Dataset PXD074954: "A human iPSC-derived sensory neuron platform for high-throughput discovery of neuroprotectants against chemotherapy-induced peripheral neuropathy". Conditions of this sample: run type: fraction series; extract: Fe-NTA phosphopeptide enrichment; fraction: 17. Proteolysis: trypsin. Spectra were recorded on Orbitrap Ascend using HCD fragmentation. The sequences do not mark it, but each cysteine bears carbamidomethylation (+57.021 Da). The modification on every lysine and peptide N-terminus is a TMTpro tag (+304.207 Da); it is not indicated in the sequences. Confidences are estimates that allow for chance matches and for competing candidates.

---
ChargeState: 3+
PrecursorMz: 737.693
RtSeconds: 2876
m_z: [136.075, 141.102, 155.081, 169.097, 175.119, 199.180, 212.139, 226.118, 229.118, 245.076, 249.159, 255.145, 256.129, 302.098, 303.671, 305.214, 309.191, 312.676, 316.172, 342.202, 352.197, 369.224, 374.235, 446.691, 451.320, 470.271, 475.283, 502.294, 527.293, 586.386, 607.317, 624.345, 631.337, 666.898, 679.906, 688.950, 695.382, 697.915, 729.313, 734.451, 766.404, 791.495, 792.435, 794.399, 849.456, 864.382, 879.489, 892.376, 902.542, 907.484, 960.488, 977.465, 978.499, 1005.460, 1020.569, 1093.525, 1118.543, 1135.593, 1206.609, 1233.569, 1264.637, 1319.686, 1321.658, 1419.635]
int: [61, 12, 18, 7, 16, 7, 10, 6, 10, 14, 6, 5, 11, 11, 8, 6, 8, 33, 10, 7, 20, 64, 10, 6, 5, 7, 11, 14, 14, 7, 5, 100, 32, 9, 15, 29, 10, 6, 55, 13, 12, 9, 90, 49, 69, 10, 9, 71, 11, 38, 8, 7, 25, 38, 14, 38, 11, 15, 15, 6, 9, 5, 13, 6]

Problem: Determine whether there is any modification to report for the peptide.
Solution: Affirmative: phosphorylation on S1.

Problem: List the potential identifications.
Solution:
1. S[Phospho]QEYLLDEGPAPGTPPR - 99%

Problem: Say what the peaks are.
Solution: {"624.345": "y6", "792.435": "y8", "892.376": "b4", "849.456": "y9", "369.224": "y3", "136.075": "imm(Y)", "729.313": "b3", "794.399": "b4-H3PO4", "1093.525": "y11", "1005.460": "b5", "907.484": "b5-H3PO4", "312.676": "y6^2", "631.337": "b3-H3PO4", "978.499": "y10", "352.197": "y3-NH3", "155.081": "int(GP)", "175.119": "y1", "1135.593": "b7-H3PO4", "1206.609": "y12", "527.293": "y5", "502.294": "b2-H3PO4", "1020.569": "b6-H3PO4", "245.076": "int(DE)", "1321.658": "b9-H3PO4", "141.102": "int(PA-CO)", "1118.543": "b6", "302.098": "int(DEG)", "256.129": "int(PGT)", "864.382": "a4", "695.382": "y7", "229.118": "int(LD)", "1264.637": "b8-H3PO4", "960.488": "y10-H2O", "303.671": "y6-H2O^2", "342.202": "int(LLD)", "169.097": "int(PA)", "470.271": "y4", "977.465": "a5", "1233.569": "b7", "305.214": "cleaved tag", "226.118": "int(GPA)", "1419.635": "b9", "255.145": "y2-NH3", "607.317": "y6-NH3", "1319.686": "y13"}